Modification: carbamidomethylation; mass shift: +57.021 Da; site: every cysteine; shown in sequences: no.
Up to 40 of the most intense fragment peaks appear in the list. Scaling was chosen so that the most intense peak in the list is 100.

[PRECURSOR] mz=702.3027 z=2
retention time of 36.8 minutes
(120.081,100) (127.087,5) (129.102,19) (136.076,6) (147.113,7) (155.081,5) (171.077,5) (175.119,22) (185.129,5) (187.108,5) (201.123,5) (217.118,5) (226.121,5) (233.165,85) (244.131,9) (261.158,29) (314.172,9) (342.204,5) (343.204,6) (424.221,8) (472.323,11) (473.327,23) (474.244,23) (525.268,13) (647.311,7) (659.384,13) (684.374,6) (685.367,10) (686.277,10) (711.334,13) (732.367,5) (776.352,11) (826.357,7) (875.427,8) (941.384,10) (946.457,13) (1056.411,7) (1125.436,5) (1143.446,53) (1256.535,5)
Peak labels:
y1: 147.113
y3: 424.221
y4: 525.268
y6: 711.334
y7: 826.357
y8: 941.384
y9: 1056.411
y11: 1256.535
b2: 261.158
b10: 1143.446
y1-18: 129.102
y2-17: 244.131
b10-18: 1125.436
a2: 233.165
int. LS: 201.123
F immonium: 120.081
Y immonium: 136.076
Ranked matches:
#1 FLSDDDGETYNK: confident, 99%
Formula: C60H86N14O25 | Monoisotopic mass: 1402.5889 Da | Precursor mass error: +1.4 ppm | Explained intensity: 64% | Backbone bonds with an ion: 10 of 11 | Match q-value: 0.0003 | Protein match: Alpha 1,2-mannosyltransferase 2.4.1 (KRE2, A0ABP0CFC6) | Measured neutral mass: 1402.591 Da | Residues whose order the peaks leave open: G7-E8
Likely interfering peptide: ADTGIAVEGASDAAR, 2+, precursor 702.34. Ions: y1 175.119, y7 647.311, y8 776.352, y9 875.427, y10 946.457

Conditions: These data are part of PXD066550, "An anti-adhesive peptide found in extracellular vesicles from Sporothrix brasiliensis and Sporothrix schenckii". Species of origin: Sporothrix sp. Extracellular vesicles were isolated from two sporotrichosis agents, Sporothrix brasiliensis and Sporothrix schenckii, grown on solid medium, and their protein cargo was characterised by label-free proteomics to find shared and species-specific components. Three biological replicates per species were run, mostly in technical duplicate. Cleavage enzyme: trypsin. Instrument used: Orbitrap Exploris 480. Fragmentation used: HCD.